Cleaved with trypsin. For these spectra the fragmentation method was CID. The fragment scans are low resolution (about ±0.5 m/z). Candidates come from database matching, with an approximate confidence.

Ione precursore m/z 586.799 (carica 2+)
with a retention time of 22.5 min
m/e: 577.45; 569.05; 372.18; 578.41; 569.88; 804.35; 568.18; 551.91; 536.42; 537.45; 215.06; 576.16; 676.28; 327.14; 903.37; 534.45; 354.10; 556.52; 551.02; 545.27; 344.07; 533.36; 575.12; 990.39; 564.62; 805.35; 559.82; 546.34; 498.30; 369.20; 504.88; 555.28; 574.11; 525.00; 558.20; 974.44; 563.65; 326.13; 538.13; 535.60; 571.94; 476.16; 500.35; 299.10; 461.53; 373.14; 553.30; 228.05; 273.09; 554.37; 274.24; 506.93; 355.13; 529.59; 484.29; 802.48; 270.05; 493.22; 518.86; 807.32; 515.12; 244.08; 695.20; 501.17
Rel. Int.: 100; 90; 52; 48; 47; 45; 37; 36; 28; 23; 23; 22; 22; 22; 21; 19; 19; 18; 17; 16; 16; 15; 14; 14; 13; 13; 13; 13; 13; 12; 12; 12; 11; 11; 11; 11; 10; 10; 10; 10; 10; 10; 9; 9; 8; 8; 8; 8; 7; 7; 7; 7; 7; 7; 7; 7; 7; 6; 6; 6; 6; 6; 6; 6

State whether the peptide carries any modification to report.
No modifications to list.

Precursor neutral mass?
It comes to 1171.583 Da, via (m/z − 1.00728) × 2.

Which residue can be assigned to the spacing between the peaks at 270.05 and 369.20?
The difference is 99.15, which corresponds to valine (V), residue mass 99.07.

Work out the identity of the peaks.
676.28 y6, 804.35 y7 +Q, 903.37 y8 +V, 974.44 y9 +A, 536.42 y10^2 +P, 270.05 b3 +TPA, 369.20 b4 +V, 515.12 y4-NH3, 577.45 precursor-H2O^2, 805.35 y7+i

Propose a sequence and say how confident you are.
  TPAVQSGEEVR | very strong, 99%

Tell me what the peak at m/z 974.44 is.
m/z 974.44 represents y9, namely the last 9 residues (AVQSGEEVR), charge 1+.